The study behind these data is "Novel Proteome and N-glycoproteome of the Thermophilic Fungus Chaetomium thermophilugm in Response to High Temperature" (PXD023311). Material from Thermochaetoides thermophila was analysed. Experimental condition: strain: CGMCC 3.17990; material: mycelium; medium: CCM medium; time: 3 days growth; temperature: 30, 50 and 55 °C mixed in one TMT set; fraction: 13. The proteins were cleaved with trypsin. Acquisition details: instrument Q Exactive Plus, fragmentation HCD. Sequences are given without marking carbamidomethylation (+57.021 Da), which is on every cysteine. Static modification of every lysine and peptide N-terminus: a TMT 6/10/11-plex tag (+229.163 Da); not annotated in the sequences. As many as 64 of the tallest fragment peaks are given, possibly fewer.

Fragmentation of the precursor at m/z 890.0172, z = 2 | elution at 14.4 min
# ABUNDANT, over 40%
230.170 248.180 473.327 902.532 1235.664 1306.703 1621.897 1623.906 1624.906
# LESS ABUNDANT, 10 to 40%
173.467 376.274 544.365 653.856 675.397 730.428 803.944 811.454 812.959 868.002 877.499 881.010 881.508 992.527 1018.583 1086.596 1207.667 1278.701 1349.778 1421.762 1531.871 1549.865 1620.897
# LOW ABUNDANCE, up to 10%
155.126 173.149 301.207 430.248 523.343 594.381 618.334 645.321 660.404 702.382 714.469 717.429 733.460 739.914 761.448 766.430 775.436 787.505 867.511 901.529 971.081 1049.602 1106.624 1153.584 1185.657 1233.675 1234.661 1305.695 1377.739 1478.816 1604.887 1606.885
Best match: AEKDFGEAPK
Confidence in the match: 0.99
Mods: only the fixed ones
Elemental formula: C72[13C]12H134N15[15N]3O23
Calculated monoisotopic mass: 1778.0183 Da
Explained intensity: 52%
Neutral mass: 1778.020 Da
Interpreted peaks: 230.170 cleaved tag | 301.207 b1 | 376.274 y1 | 430.248 b2 | 473.327 y2 | 544.365 y3 | 618.334 b7(2+) | 653.856 b8(2+) | 675.397 y8(2+) | 702.382 b9(2+) | 730.428 y5 | 739.914 y9(2+) | 787.505 b3 | 877.499 y6 | 881.010 p-H2O(2+) | 881.508 p-NH3(2+) | 902.532 b4 | 992.527 y7 | 1049.602 b5 | 1106.624 b6 | 1207.667 a7 | 1235.664 b7 | 1278.701 a8 | 1306.703 b8 | 1349.778 y8 | 1478.816 y9